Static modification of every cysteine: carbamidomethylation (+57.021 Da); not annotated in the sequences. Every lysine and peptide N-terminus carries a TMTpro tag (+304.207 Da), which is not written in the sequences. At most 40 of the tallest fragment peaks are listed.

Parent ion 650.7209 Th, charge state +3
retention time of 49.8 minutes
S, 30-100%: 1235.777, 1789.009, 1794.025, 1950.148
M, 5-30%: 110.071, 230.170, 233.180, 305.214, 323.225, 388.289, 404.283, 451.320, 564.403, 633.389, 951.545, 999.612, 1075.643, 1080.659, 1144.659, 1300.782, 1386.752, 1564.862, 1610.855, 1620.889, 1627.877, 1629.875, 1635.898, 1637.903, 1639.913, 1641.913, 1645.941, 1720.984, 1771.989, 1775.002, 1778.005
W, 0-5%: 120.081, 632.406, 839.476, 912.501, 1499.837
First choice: FKDNGESIK
Reliability: 90%
Elemental formula: C69[13C]21H147N15[15N]6O25
Error: +0.3 ppm
Protein match: A-kinase anchor protein 6 (Akap6, Q9WVC7)
Organism: Rattus norvegicus
Precursor neutral mass: 1949.141 Da
What each peak is:
imm. F	120.081
whole tag	305.214
y1	451.320
y2	564.403
y6	951.545
b3	999.612
b7	1386.752
b8	1499.837
p	1950.148

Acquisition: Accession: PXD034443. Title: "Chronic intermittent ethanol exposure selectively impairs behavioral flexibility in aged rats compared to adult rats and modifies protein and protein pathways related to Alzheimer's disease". organism=Rattus norvegicus. The sample: material: hippocampus; time: young adult (8 weeks old at start); tmt mix: ethanol gavage and water gavage rats; fraction: 10. The protein sample was treated with trypsin for digestion. Instrument for these spectra: Q Exactive HF.